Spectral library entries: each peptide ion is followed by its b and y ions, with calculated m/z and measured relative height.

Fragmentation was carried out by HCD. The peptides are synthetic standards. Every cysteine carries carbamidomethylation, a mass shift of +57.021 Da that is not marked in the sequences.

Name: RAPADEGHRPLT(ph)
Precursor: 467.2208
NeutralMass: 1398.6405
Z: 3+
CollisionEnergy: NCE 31
mz_values: [163.10, 200.03, 228.15, 256.13, 313.12, 320.66, 352.17, 380.68, 396.24, 410.17, 417.70, 445.20, 495.75, 511.26, 544.27, 566.27, 600.82, 640.30, 697.33, 703.33, 760.35, 834.39]
intensity_values: [0.01, 0.01, 0.15, 0.03, 0.01, 0.03, 0.04, 0.05, 0.23, 0.05, 0.04, 0.03, 0.29, 1.00, 0.05, 0.04, 0.18, 0.14, 0.20, 0.03, 0.03, 0.01]
ann: ["b3^2+", "y1", "b2", "b5^2+", "y2", "b6^2+", "y5^2+", "y6^2+", "b4", "y3", "b8^2+", "y7^2+", "b9^2+", "b5", "b10^2+", "y4", "b11^2+", "b6", "b7", "y5", "y6", "b8"]

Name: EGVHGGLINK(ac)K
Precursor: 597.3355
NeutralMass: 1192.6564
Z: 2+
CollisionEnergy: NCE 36
mz_values: [147.11, 187.07, 286.14, 317.22, 423.20, 431.26, 454.77, 480.22, 532.81, 537.24, 544.35, 650.33, 714.45, 763.41, 771.47, 877.45, 908.53]
intensity_values: [0.29, 0.09, 0.02, 1.00, 0.09, 0.19, 0.37, 0.02, 0.02, 0.06, 0.09, 0.14, 0.09, 0.08, 0.33, 0.10, 0.08]
ann: ["y1", "b2", "b3", "y2", "b4", "y3", "y8^2+", "b5", "y10^2+", "b6", "y4", "b7", "y6", "b8", "y7", "b9", "y8"]

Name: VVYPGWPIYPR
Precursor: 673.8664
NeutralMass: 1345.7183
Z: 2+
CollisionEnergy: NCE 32
mz_values: [175.12, 199.14, 272.17, 323.19, 362.21, 416.23, 435.24, 493.27, 548.32, 574.80, 645.37, 831.45, 888.47, 985.53, 1148.59, 1247.66]
intensity_values: [0.02, 0.38, 0.07, 0.04, 0.04, 0.05, 0.05, 0.24, 0.03, 0.11, 1.00, 0.08, 0.25, 0.90, 0.18, 0.01]
ann: ["y1", "b2", "y2", "y5^2+", "b3", "y6^2+", "y3", "y8^2+", "y4", "y9^2+", "y5", "y6", "y7", "y8", "y9", "y10"]

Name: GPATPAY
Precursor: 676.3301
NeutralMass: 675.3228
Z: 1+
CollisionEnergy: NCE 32
mz_values: [155.08, 182.08, 226.12, 253.12, 327.17, 350.17, 424.22, 451.22, 495.26]
intensity_values: [0.04, 0.01, 0.08, 0.04, 0.24, 1.00, 0.02, 0.14, 0.07]
ann: ["b2", "y1", "b3", "y2", "b4", "y3", "b5", "y4", "b6"]

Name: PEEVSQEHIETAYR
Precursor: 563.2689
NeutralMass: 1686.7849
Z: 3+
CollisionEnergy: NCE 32
mz_values: [175.12, 227.10, 356.15, 445.23, 455.21, 468.71, 510.27, 617.30, 639.31, 666.83, 731.35, 752.39, 795.87, 889.45, 1018.50]
intensity_values: [0.65, 0.89, 0.54, 0.20, 0.15, 0.46, 0.46, 1.00, 0.84, 0.43, 0.76, 0.88, 0.81, 0.63, 0.21]
ann: ["y1", "b2", "b3", "y7^2+", "b4", "b8^2+", "y4", "y10^2+", "y5", "y11^2+", "y12^2+", "y6", "y13^2+", "y7", "y8"]

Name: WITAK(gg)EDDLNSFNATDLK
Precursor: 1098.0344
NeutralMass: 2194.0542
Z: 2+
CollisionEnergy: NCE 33
mz_values: [147.11, 260.20, 300.17, 375.22, 401.22, 476.27, 547.31, 661.35, 714.39, 808.42, 862.41, 948.45, 1009.49, 1122.58, 1237.61, 1352.63, 1481.68, 1723.81]
intensity_values: [0.24, 0.69, 0.74, 0.43, 0.49, 0.62, 0.39, 0.61, 0.36, 0.43, 0.48, 0.31, 0.95, 0.63, 0.47, 0.94, 1.00, 0.39]
ann: ["y1", "y2", "b2", "y3", "b3", "y4", "y5", "y6", "b5", "y7", "y14^2+", "y16^2+", "y9", "y10", "y11", "y12", "y13", "y14"]

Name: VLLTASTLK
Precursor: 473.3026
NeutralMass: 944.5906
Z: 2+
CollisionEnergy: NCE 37
mz_values: [147.11, 213.16, 260.20, 326.24, 361.24, 448.28, 519.31, 620.36, 733.45, 846.53]
intensity_values: [0.28, 0.93, 0.34, 0.02, 0.31, 0.39, 0.44, 0.88, 1.00, 0.17]
ann: ["y1", "b2", "y2", "b3", "y3", "y4", "y5", "y6", "y7", "y8"]

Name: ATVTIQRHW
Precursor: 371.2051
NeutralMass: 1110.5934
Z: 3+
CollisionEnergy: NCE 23
mz_values: [173.09, 205.10, 342.16, 370.20, 420.73, 470.26, 498.26, 520.79, 626.32, 739.40, 840.45]
intensity_values: [0.16, 0.05, 0.01, 0.09, 0.51, 1.00, 0.03, 0.46, 0.13, 0.10, 0.13]
ann: ["b2", "y1", "y2", "y5^2+", "y6^2+", "y7^2+", "y3", "y8^2+", "y4", "y5", "y6"]

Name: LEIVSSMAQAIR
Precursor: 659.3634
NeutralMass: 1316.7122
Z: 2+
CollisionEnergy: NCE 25
mz_values: [175.12, 243.13, 288.20, 356.22, 359.24, 455.29, 487.30, 538.30, 542.32, 558.34, 602.82, 689.38, 776.41, 863.44, 962.51, 1075.59]
intensity_values: [0.07, 0.60, 0.02, 0.46, 0.05, 0.11, 0.06, 0.07, 0.02, 0.15, 0.43, 0.14, 0.26, 1.00, 0.57, 0.33]
ann: ["y1", "b2", "y2", "b3", "y3", "b4", "y4", "y10^2+", "b5", "y5", "y11^2+", "y6", "y7", "y8", "y9", "y10"]

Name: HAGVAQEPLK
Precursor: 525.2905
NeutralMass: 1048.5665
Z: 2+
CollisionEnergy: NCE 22
mz_values: [147.11, 209.10, 266.12, 347.17, 357.25, 365.19, 395.70, 436.23, 564.29, 685.39, 693.33, 784.46, 841.48, 903.47, 912.51]
intensity_values: [0.07, 0.84, 0.05, 0.03, 0.21, 0.16, 0.02, 0.02, 0.02, 0.26, 0.21, 0.06, 1.00, 0.13, 0.41]
ann: ["y1", "b2", "b3", "b7^2+", "y3", "b4", "b8^2+", "b5", "b6", "y6", "b7", "y7", "y8", "b9", "y9"]

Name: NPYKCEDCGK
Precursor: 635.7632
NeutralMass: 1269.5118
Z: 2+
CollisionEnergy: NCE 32
mz_values: [147.11, 204.13, 212.10, 364.16, 375.17, 448.68, 479.19, 503.26, 530.22, 578.74, 768.27, 896.36, 907.36, 1059.42, 1156.48]
intensity_values: [0.29, 0.17, 0.10, 0.46, 0.26, 0.11, 0.10, 0.05, 0.25, 1.00, 0.71, 0.55, 0.09, 0.29, 0.03]
ann: ["y1", "y2", "b2", "y3", "b3", "y7^2+", "y4", "b4", "y8^2+", "y9^2+", "y6", "y7", "b7", "y8", "y9"]

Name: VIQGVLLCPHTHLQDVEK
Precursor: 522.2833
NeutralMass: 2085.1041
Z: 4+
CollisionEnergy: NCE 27
mz_values: [147.11, 213.16, 276.16, 341.22, 366.20, 375.22, 398.24, 401.88, 455.22, 485.25, 490.25, 492.91, 497.31, 530.61, 553.78, 563.63, 582.64, 602.31, 610.39, 618.31, 625.32, 663.02, 682.32, 731.39, 738.87, 795.41, 844.94, 868.45, 873.45, 969.50, 970.51, 1203.61]
intensity_values: [0.08, 0.54, 0.06, 0.16, 0.02, 0.10, 0.08, 0.04, 0.14, 0.06, 0.04, 0.16, 0.04, 0.38, 0.26, 0.06, 0.08, 0.84, 0.04, 0.04, 0.18, 0.02, 0.96, 0.06, 1.00, 0.82, 0.08, 0.06, 0.22, 0.06, 0.02, 0.08]
ann: ["y1", "b2", "y2", "b3", "y6^2+", "y3", "b4", "y10^3+", "y11^3+", "y8^2+", "y4", "y12^3+", "b5", "y13^3+", "y9^2+", "y14^3+", "y15^3+", "y10^2+", "b6", "y5", "y16^3+", "y17^3+", "y11^2+", "y6", "y12^2+", "y13^2+", "y14^2+", "y7", "y15^2+", "y8", "b17^2+", "y10"]